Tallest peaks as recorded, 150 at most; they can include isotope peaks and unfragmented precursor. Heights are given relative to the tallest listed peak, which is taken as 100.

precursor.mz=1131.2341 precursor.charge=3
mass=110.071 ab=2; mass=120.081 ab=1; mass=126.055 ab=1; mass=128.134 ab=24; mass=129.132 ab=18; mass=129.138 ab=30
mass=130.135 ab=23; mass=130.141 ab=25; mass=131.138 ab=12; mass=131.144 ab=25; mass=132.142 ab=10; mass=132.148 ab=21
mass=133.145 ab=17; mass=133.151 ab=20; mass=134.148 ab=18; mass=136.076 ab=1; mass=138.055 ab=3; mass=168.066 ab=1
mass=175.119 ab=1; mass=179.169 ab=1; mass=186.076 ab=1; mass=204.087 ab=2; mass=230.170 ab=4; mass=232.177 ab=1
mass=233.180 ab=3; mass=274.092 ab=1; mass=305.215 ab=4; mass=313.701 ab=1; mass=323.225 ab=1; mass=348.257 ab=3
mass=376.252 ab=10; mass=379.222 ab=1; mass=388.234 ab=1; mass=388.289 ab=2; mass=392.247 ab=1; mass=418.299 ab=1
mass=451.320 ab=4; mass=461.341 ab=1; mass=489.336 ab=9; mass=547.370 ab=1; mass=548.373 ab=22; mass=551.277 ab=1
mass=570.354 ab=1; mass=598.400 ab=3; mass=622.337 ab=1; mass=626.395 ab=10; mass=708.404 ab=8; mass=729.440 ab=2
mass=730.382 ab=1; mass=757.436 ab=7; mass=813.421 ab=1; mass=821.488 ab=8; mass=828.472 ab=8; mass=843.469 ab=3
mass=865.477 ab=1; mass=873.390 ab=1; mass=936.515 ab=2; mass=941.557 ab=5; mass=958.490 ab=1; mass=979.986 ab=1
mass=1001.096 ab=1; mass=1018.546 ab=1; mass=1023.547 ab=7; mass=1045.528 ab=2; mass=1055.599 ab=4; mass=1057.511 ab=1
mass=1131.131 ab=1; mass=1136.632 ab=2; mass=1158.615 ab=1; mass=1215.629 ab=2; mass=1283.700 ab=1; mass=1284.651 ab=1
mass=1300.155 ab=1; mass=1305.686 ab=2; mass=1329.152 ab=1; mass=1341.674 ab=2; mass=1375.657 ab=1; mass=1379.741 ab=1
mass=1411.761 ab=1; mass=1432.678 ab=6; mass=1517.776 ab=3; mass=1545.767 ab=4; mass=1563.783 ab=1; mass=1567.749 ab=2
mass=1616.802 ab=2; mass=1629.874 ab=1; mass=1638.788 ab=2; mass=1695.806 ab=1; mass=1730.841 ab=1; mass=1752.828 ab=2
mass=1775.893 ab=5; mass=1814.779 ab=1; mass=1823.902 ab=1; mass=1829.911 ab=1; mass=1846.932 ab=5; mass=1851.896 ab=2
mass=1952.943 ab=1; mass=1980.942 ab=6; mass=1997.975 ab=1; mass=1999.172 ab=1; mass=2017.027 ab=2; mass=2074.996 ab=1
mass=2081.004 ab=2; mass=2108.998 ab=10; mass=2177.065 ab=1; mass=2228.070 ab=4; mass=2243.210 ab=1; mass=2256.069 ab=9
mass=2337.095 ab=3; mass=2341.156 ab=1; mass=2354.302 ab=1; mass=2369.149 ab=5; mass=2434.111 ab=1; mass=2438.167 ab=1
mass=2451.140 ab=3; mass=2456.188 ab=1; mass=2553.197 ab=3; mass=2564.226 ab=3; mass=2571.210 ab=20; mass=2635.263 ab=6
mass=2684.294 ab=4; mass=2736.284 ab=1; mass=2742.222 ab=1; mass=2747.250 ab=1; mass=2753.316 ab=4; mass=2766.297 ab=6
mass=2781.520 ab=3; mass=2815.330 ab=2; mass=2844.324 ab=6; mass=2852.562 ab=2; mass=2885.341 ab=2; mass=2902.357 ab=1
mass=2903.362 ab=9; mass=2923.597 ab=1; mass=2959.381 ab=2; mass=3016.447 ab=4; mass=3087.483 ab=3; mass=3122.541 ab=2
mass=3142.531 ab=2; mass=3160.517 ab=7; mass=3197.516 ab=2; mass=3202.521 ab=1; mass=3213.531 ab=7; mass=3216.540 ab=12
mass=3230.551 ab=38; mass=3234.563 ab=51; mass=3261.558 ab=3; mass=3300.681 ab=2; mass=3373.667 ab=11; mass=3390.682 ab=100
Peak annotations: y1 +K[TMTpro] 451.320; y2 +P 548.373; y3 +C[Carbamidomethyl] 708.404; y4 +I 821.488; y5 +D 936.515; y6 +S 1023.547; y7 +I 1136.632; y8 +F 1283.700; y9 +Q 1411.761; y13 1775.893; y14 +A 1846.932; y16 +GI 2017.027; y17 +C[Carbamidomethyl] 2177.065; y18 +C[Carbamidomethyl] 2337.095; y19 +N 2451.140; y20 +L 2564.226; y21 +A 2635.263; y22 +M 2766.297; y23 +H 2903.362; y24 +I 3016.447; b1 +[TMTpro]-A 376.252; b2 +I 489.336; b3 +H 626.395; b3^2 313.701; b4 +M 757.436; b4^2 379.222; b5 +A 828.472; b6 +L 941.557; b7 +N 1055.599; b8 +C[Carbamidomethyl] 1215.629; b9 +C[Carbamidomethyl] 1375.657; b10 +G 1432.678; b11 +I 1545.767; b12 +A 1616.802; b14 +GG 1730.841; b15 +V 1829.911; b16 +E[Cation:Na] 1980.942; b17 +Q 2108.998; b18 +F 2256.069; b19 +I 2369.149; b20 +S 2456.188; b21 +D 2571.210; b22 +I 2684.294; b23 +C[Carbamidomethyl] 2844.324; y19-NH3 2434.111; y23-H2O 2885.341; b20-H2O 2438.167; b21-H2O 2553.197; a1 348.257; a2 461.341; a3 598.400; a4 729.440; a11 1517.776; a16 1952.943; a17 2081.004; a18 2228.070; a19 2341.156; imm. H 110.071; imm. F 120.081; intact tag 305.215; reporter ion 128.134; reporter ion 129.132; reporter ion 129.138; reporter ion 130.135; reporter ion 130.141; reporter ion 131.138; reporter ion 131.144; reporter ion 132.142; reporter ion 132.148; reporter ion 133.145; reporter ion 133.151; reporter ion 134.148
Best candidate: [TMTpro]-AIHMALNC[Carbamidomethyl]C[Carbamidomethyl]GIAGGVEQFISDIC[Carbamidomethyl]PK[TMTpro] + a sodium ion in place of a proton (+21.982 Da) (site open), 0.90

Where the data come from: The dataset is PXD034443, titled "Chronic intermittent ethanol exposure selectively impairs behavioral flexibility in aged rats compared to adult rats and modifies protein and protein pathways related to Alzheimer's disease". The origin of the sample is Rattus norvegicus. Sample conditions: material: hippocampus; time: aged (70 weeks old at start); tmt mix: ethanol gavage and water gavage rats; fraction: 12. Protease for the digest: trypsin. Analysis was carried out on Q Exactive HF.